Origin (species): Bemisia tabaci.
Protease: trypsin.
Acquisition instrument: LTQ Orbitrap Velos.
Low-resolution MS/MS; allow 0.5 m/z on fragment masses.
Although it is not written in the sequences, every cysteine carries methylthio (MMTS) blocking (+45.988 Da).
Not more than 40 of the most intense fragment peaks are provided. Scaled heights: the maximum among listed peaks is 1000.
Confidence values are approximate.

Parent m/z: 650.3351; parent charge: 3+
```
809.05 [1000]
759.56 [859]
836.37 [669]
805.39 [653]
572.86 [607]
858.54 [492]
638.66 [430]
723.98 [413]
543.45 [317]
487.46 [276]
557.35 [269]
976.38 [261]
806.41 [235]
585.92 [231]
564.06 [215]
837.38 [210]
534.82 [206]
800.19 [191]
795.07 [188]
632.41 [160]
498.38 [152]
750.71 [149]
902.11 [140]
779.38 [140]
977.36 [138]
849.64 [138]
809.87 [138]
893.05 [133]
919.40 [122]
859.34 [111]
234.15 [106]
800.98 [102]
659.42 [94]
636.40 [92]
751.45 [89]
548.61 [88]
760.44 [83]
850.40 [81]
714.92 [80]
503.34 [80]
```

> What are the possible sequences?
RVVTYADNGHGFEAVVSK
Confidence: near certain, 99%
Not ruled out: none close

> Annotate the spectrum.
234.15	y2+
487.46	y9++
503.34	y5+
557.35	b10++
572.86	y11++
585.92	b11++
632.41	y6+
659.42	b12++
714.92	b13-H2O++
723.98	b13++
759.56	b14++
779.38	y7+
805.39	b7+
806.41	b7+ 13C
809.05	b15++
836.37	y8+
837.38	y8+ 13C
858.54	b16++
893.05	b17-H2O++
902.11	b17++
919.40	b8+
976.38	b9+
977.36	b9+ 13C

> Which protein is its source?
Cuticular protein (BEMITA_LOCUS4203, A0A9P0G1F7), residues 89 to 106.